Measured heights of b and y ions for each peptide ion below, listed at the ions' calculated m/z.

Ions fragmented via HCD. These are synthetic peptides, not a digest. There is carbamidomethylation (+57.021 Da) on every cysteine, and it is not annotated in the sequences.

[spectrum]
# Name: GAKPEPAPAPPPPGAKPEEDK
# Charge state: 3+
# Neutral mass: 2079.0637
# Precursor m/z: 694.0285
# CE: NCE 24
Peak m/z & norm. int. & assignment \\
129.07 & 19 & b2 \\
147.11 & 96 & y1 \\
257.16 & 199 & b3 \\
262.14 & 264 & y2 \\
290.66 & 21 & b6 2+ \\
326.18 & 47 & b7 2+ \\
354.21 & 76 & b4 \\
374.70 & 572 & b8 2+ \\
391.18 & 47 & y3 \\
410.22 & 664 & b9 2+ \\
458.75 & 1704 & b10 2+ \\
483.26 & 304 & b5 \\
485.75 & 94 & y9 2+ \\
507.27 & 1316 & b11 2+ \\
534.27 & 1115 & y10 2+ \\
555.80 & 458 & b12 2+ \\
580.31 & 75 & b6 \\
582.80 & 1536 & y11 2+ \\
604.33 & 42 & b13 2+ \\
617.28 & 207 & y5 \\
631.32 & 10000 & y12 2+ \\
632.84 & 13 & b14 2+ \\
651.35 & 1224 & b7 \\
666.84 & 71 & y13 2+ \\
668.36 & 50 & b15 2+ \\
715.37 & 508 & y14 2+ \\
732.40 & 32 & b16 2+ \\
745.37 & 42 & y6 \\
748.40 & 95 & b8 \\
750.89 & 22 & y15 2+ \\
799.41 & 671 & y16 2+ \\
816.41 & 19 & y7 \\
819.44 & 5054 & b9 \\
845.45 & 103 & b18 2+ \\
863.94 & 34 & y17 2+ \\
873.43 & 111 & y8 \\
909.97 & 284 & b19 2+ \\
912.46 & 1661 & y18 2+ \\
916.49 & 358 & b10 \\
967.49 & 84 & b20 2+ \\
970.48 & 1068 & y9 \\
976.51 & 40 & y19 2+ \\
1013.54 & 78 & b11 \\
1067.54 & 1448 & y10 \\
1164.59 & 1208 & y11 \\
1207.65 & 13 & b13 \\
1261.64 & 356 & y12 \\
1332.68 & 43 & y13 \\
1335.71 & 23 & b15 \\
1429.73 & 51 & y14 \\

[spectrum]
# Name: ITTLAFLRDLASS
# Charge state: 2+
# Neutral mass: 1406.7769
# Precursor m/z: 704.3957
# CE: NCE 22
Peak m/z & norm. int. & assignment \\
106.05 & 537 & y1 \\
193.08 & 10000 & y2 \\
215.14 & 4077 & b2 \\
264.12 & 3247 & y3 \\
316.19 & 1517 & b3 \\
377.20 & 337 & y4 \\
429.27 & 1769 & b4 \\
458.78 & 123 & b8 2+ \\
490.26 & 55 & y9 2+ \\
492.23 & 545 & y5 \\
500.31 & 2927 & b5 \\
516.30 & 2023 & b9 2+ \\
546.81 & 161 & y10 2+ \\
572.84 & 3345 & b10 2+ \\
597.33 & 1527 & y11 2+ \\
608.36 & 7300 & b11 2+ \\
647.38 & 1454 & b6 \\
647.85 & 372 & y12 2+ \\
648.33 & 3611 & y6 \\
651.87 & 4895 & b12 2+ \\
760.46 & 742 & b7 \\
761.42 & 3247 & y7 \\
908.48 & 6240 & y8 \\
916.56 & 1125 & b8 \\
979.52 & 5547 & y9 \\
1031.59 & 1292 & b9 \\
1092.60 & 1301 & y10 \\
1144.67 & 3848 & b10 \\
1193.65 & 2634 & y11 \\
1215.71 & 5913 & b11 \\
1294.70 & 438 & y12 \\
1302.74 & 158 & b12 \\

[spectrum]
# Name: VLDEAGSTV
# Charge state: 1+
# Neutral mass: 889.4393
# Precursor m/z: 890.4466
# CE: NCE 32
Peak m/z & norm. int. & assignment \\
118.09 & 151 & y1 \\
213.16 & 4744 & b2 \\
219.13 & 2510 & y2 \\
306.17 & 872 & y3 \\
328.19 & 10000 & b3 \\
363.19 & 281 & y4 \\
434.22 & 1890 & y5 \\
457.23 & 4912 & b4 \\
528.27 & 3330 & b5 \\
563.27 & 709 & y6 \\
585.29 & 2406 & b6 \\
672.32 & 1312 & b7 \\
678.29 & 264 & y7 \\
773.37 & 576 & b8 \\
791.38 & 215 & y8 \\

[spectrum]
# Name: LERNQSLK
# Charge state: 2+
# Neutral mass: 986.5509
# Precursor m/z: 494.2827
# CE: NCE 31
Peak m/z & norm. int. & assignment \\
147.11 & 10000 & y1 \\
243.13 & 955 & b2 \\
260.20 & 3843 & y2 \\
321.17 & 648 & b5 2+ \\
347.23 & 757 & y3 \\
364.69 & 1461 & b6 2+ \\
373.22 & 1775 & y6 2+ \\
399.24 & 520 & b3 \\
437.74 & 1425 & y7 2+ \\
513.28 & 413 & b4 \\
641.34 & 1637 & b5 \\
728.37 & 6914 & b6 \\
745.43 & 898 & y6 \\
841.45 & 6919 & b7 \\
874.47 & 574 & y7 \\

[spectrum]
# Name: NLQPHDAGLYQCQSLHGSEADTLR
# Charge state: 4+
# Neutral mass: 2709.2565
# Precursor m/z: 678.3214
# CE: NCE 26
Peak m/z & norm. int. & assignment \\
175.12 & 379 & y1 \\
228.13 & 2357 & b2 \\
356.19 & 1628 & b3 \\
389.25 & 1008 & y3 \\
417.20 & 504 & b8 2+ \\
473.74 & 762 & b9 2+ \\
491.90 & 628 & y13 3+ \\
493.24 & 1173 & y9 2+ \\
504.28 & 306 & y4 \\
534.58 & 1144 & y14 3+ \\
549.78 & 257 & y10 2+ \\
555.27 & 339 & b10 2+ \\
575.31 & 295 & y5 \\
588.94 & 2314 & y15 3+ \\
593.30 & 1194 & y11 2+ \\
619.30 & 591 & b11 2+ \\
657.33 & 1967 & y12 2+ \\
669.32 & 699 & y18 3+ \\
737.34 & 10000 & y13 2+ \\
753.35 & 3633 & y20 3+ \\
785.70 & 7661 & y21 3+ \\
791.39 & 323 & y7 \\
801.37 & 6079 & y14 2+ \\
828.38 & 1242 & y22 3+ \\
833.39 & 2046 & b8 \\
848.41 & 2048 & y8 \\
863.40 & 369 & b15 2+ \\
866.08 & 457 & y23 3+ \\
882.90 & 5166 & y15 2+ \\
939.44 & 358 & y16 2+ \\
946.47 & 4329 & b9 \\
967.95 & 1208 & y17 2+ \\
985.47 & 766 & y9 \\
1003.47 & 642 & y18 2+ \\
1003.96 & 661 & b18 2+ \\
1060.99 & 1000 & y19 2+ \\
1109.54 & 1224 & b10 \\
1185.59 & 350 & y11 \\

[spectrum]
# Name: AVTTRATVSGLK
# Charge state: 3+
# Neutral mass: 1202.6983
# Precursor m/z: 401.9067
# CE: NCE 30
Peak m/z & norm. int. & assignment \\
147.11 & 2651 & y1 \\
159.11 & 94 & y3 2+ \\
171.11 & 1385 & b2 \\
260.20 & 500 & y2 \\
272.16 & 72 & b3 \\
317.22 & 437 & y3 \\
404.25 & 567 & y4 \\
416.26 & 82 & y8 2+ \\
466.78 & 811 & y9 2+ \\
503.32 & 171 & y5 \\
517.30 & 10000 & y10 2+ \\
566.84 & 1054 & y11 2+ \\
600.35 & 290 & b6 \\
604.37 & 89 & y6 \\
675.40 & 214 & y7 \\
887.49 & 1237 & b9 \\

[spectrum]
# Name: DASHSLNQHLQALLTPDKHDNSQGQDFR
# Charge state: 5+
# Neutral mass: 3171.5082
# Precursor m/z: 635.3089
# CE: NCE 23
Peak m/z & norm. int. & assignment \\
175.12 & 234 & y1 \\
187.07 & 217 & b2 \\
219.11 & 76 & y3 2+ \\
274.10 & 182 & b3 \\
283.14 & 174 & y4 2+ \\
311.65 & 298 & y5 2+ \\
322.19 & 5234 & y2 \\
375.68 & 202 & y6 2+ \\
411.16 & 248 & b4 \\
411.20 & 181 & b11 3+ \\
419.20 & 279 & y7 2+ \\
427.19 & 93 & b8 2+ \\
434.88 & 220 & b12 3+ \\
437.21 & 1429 & y3 \\
444.54 & 138 & y11 3+ \\
472.57 & 276 & b13 3+ \\
476.22 & 77 & y8 2+ \\
495.72 & 617 & b9 2+ \\
498.19 & 205 & b5 \\
510.27 & 185 & b14 3+ \\
515.23 & 2781 & y13 3+ \\
543.95 & 1909 & b15 3+ \\
548.92 & 726 & y14 3+ \\
552.27 & 422 & b10 2+ \\
565.27 & 952 & y4 \\
586.61 & 208 & y15 3+ \\
602.26 & 199 & y10 2+ \\
616.29 & 1871 & b11 2+ \\
622.29 & 6606 & y5 \\
624.31 & 532 & y16 3+ \\
647.99 & 93 & y17 3+ \\
651.81 & 7744 & b12 2+ \\
666.31 & 721 & y11 2+ \\
690.67 & 157 & y18 3+ \\
703.03 & 107 & b19 3+ \\
708.35 & 9741 & b13 2+ \\
723.82 & 627 & y12 2+ \\
725.32 & 104 & b7 \\
728.37 & 337 & y19 3+ \\
741.37 & 583 & b20 3+ \\
750.35 & 757 & y6 \\
764.90 & 5405 & b14 2+ \\
772.35 & 10000 & y13 2+ \\
774.05 & 359 & y20 3+ \\
779.38 & 804 & b21 3+ \\
808.39 & 1078 & b22 3+ \\
815.42 & 1304 & b15 2+ \\
822.87 & 2058 & y14 2+ \\
837.38 & 486 & y7 \\
851.08 & 300 & b23 3+ \\
853.38 & 332 & b8 \\
870.09 & 226 & b24 3+ \\
879.41 & 654 & y15 2+ \\
921.46 & 170 & y24 3+ \\
921.46 & 170 & b17 2+ \\
935.96 & 75 & y16 2+ \\
951.43 & 206 & y8 \\
990.44 & 191 & b9 \\
1066.45 & 165 & y9 \\
1203.51 & 186 & y10 \\

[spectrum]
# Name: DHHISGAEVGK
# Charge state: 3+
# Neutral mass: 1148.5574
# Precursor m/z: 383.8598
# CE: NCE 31
Peak m/z & norm. int. & assignment \\
147.11 & 2252 & y1 \\
195.58 & 677 & b3 2+ \\
204.13 & 6035 & y2 \\
252.12 & 267 & b4 2+ \\
253.09 & 3945 & b2 \\
295.64 & 2020 & b5 2+ \\
303.20 & 3926 & y3 \\
324.15 & 1387 & b6 2+ \\
359.67 & 748 & b7 2+ \\
390.15 & 10000 & b3 \\
424.19 & 970 & b8 2+ \\
432.25 & 1885 & y4 \\
503.24 & 712 & b4 \\
503.28 & 629 & y5 \\
560.30 & 3306 & y6 \\
590.27 & 312 & b5 \\
647.34 & 2249 & y7 \\
718.33 & 849 & b7 \\
847.37 & 1284 & b8 \\

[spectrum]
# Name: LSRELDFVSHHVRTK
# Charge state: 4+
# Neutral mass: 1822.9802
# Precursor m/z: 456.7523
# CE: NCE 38
Peak m/z & norm. int. & assignment \\
147.11 & 3311 & y1 \\
201.12 & 784 & b2 \\
243.64 & 330 & b4 2+ \\
248.16 & 677 & y2 \\
252.17 & 244 & y4 2+ \\
320.70 & 3843 & y5 2+ \\
357.22 & 1196 & b3 \\
357.69 & 330 & b6 2+ \\
389.23 & 4075 & y6 2+ \\
404.26 & 2277 & y3 \\
432.74 & 4497 & y7 2+ \\
482.28 & 1763 & y8 2+ \\
486.27 & 2539 & b4 \\
503.33 & 5562 & y4 \\
541.96 & 301 & y13 3+ \\
555.81 & 1746 & y9 2+ \\
570.97 & 2712 & y14 3+ \\
599.35 & 515 & b5 \\
613.33 & 867 & y10 2+ \\
640.39 & 10000 & y5 \\
661.34 & 233 & b11 2+ \\
714.38 & 3792 & b6 \\
734.39 & 277 & y12 2+ \\
777.45 & 1912 & y6 \\
861.45 & 739 & b7 \\
864.48 & 3296 & y7 \\
963.55 & 292 & y8 \\

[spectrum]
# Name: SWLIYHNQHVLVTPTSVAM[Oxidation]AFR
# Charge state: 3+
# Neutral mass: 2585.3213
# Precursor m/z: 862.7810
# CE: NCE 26
Peak m/z & norm. int. & assignment \\
175.12 & 1304 & y1 \\
274.12 & 1232 & b2 \\
387.20 & 1523 & b3 \\
498.25 & 1135 & y9 2+ \\
590.29 & 3860 & b9 2+ \\
639.82 & 7607 & b10 2+ \\
696.36 & 10000 & b11 2+ \\
745.90 & 6870 & b12 2+ \\
796.42 & 2485 & b13 2+ \\
962.50 & 1343 & y17 2+ \\
995.50 & 6616 & y9 \\
1044.03 & 1096 & y18 2+ \\
1096.55 & 4333 & y10 \\
1097.56 & 1118 & b19 2+ \\
1100.57 & 1146 & y19 2+ \\
1195.61 & 2766 & y11 \\
1308.70 & 1553 & y12 \\

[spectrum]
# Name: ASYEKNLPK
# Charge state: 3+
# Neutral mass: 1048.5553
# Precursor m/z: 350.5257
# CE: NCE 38
Peak m/z & norm. int. & assignment \\
147.11 & 4248 & y1 \\
159.08 & 1057 & b2 \\
244.17 & 10000 & y2 \\
357.25 & 1188 & y3 \\
471.29 & 756 & y4 \\
599.39 & 858 & y5 \\
728.43 & 843 & y6 \\